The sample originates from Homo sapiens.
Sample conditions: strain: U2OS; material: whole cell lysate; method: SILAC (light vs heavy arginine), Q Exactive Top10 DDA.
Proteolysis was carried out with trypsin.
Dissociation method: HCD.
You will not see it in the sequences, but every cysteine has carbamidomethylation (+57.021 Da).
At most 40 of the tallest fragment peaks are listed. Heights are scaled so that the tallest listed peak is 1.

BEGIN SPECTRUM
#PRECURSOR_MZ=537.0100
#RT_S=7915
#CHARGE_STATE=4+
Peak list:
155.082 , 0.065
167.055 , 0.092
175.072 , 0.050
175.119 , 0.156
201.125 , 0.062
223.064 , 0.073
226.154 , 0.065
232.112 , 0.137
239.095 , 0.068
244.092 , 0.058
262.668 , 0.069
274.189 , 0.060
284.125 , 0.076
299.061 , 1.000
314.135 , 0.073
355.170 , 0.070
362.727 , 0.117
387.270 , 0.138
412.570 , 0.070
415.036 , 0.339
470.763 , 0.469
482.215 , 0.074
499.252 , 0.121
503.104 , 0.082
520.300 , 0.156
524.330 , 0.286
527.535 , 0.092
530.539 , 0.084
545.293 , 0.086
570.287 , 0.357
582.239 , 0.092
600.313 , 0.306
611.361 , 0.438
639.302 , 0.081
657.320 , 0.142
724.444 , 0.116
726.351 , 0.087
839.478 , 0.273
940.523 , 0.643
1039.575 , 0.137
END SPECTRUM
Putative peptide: KPTDGASSSN(deam)CVTDISHLVR (prob. 95%)
Mods: deamidation on N10 | Theoretical neutral mass: 2144.0168 Da | Mass error: -2.7 ppm | Intensity explained: 64% | Cleavages seen: 14 of 19 | Protein: Nuclear autoantigenic sperm protein (NASP, P49321) | Species: Homo sapiens | Observed mass: 2144.011 Da
Fragment matches:
175.119  y1 +R
274.189  y2 +V
387.270  y3 +L
524.330  y4 +H
262.668  y4++
611.361  y5 +S
724.444  y6 +I
362.727  y6++
839.478  y7 +D
940.523  y8 +T
470.763  y8++
1039.575  y9 +V
520.300  y9++
600.313  y10++ +C
226.154  b2 +KP
499.252  b5 +TDG
570.287  b6 +A
657.320  b7 +S
639.302  b7-H2O
726.351  b8-H2O
175.072  int. SS
201.125  int. VT
244.092  int. DGA
314.135  int. PTD